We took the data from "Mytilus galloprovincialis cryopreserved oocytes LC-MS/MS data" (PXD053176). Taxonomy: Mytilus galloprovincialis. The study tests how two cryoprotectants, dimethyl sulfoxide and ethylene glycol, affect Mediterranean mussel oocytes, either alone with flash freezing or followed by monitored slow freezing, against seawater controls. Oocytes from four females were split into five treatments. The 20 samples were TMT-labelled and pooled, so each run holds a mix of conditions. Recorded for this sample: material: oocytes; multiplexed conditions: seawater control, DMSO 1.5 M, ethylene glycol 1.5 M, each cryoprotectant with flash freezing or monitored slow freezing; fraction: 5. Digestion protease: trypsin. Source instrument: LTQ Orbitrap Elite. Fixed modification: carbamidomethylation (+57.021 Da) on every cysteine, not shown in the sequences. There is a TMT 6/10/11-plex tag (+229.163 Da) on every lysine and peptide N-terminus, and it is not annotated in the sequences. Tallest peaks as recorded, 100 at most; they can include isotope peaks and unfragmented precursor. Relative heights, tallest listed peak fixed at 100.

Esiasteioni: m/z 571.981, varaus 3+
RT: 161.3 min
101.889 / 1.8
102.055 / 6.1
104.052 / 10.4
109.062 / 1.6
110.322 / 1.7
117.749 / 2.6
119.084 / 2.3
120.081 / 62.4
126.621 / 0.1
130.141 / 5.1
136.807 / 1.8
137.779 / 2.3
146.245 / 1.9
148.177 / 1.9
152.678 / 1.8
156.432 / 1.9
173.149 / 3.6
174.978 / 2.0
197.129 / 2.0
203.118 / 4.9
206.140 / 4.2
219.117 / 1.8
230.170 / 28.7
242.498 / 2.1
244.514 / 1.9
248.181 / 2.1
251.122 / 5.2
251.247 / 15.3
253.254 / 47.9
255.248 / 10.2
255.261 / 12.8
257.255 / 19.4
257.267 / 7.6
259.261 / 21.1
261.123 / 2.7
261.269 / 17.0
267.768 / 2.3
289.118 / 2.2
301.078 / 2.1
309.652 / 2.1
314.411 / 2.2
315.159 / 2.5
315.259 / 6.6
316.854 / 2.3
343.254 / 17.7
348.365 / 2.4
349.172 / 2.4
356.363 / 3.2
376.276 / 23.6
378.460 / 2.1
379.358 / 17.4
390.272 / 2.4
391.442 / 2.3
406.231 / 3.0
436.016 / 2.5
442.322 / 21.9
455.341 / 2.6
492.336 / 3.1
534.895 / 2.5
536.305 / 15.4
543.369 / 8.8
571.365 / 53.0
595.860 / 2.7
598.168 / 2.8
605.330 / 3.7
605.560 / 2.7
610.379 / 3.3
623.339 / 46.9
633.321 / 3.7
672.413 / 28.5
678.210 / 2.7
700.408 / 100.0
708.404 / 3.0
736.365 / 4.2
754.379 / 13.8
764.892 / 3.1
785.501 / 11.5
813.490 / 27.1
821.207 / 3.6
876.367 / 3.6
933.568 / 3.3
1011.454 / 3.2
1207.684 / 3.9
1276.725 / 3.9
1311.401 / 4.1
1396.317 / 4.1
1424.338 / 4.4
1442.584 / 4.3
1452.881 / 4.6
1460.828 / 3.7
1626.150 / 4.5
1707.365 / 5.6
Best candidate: LVEEIFMSCK (99%)
Chemical formula: C71[13C]8H130N14[15N]2O21S2
Monoisotopic mass: 1712.9247 Da
Bond coverage: 8 of 9
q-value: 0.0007
Source protein: 26S proteasome non-ATPase regulatory subunit 2 (MGAL_10B074769, A0A8B6HPY9)
Protein positions: 261-270
Protein's organism: Mytilus galloprovincialis
Observed mass: 1712.921 Da
Order taken from the database: none
Explained peaks: 102.055 imm E, 104.052 imm M, 120.081 imm F, 130.141 tag reporter, 230.170 tag ion, 315.259 a1, 343.254 b1, 376.276 y1, 442.322 b2, 536.305 y2, 543.369 a3, 605.330 y3-18, 623.339 y3, 672.413 a4, 700.408 b4, 736.365 y4-18, 754.379 y4, 785.501 a5, 813.490 b5